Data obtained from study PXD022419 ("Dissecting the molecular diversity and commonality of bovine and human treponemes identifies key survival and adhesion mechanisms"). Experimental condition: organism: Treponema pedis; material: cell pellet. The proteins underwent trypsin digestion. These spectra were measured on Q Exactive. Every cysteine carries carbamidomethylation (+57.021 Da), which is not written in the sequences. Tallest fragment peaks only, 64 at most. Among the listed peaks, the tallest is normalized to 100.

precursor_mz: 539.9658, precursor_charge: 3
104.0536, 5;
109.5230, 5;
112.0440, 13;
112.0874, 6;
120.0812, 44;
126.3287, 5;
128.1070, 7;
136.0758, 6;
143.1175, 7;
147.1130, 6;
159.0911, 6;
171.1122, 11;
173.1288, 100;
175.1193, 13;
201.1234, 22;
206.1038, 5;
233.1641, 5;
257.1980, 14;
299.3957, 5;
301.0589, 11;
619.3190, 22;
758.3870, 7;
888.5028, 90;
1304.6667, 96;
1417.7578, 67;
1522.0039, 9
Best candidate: SIIGLMDLRPEFAR
Match probability: 90%
Formula: C72H120N20O20S
Error: +2.9 ppm
Share of listed intensity explained: 84%
Protein: P-type Zn(2+) transporter (cadA, S5ZWR5)
Neutral mass: 1616.876 Da
Fragment matches: y1 = 175.1193 | y5 = 619.3190 | y7 = 888.5028 | y11 = 1304.6667 | y12 = 1417.7578 | b2 = 201.1234 | y6-NH3 = 758.3870 | a2 = 173.1288 | internal IG-CO = 143.1175 | internal IG = 171.1122 | imm(M) = 104.0536 | imm(R-NH3) = 112.0874 | imm(F) = 120.0812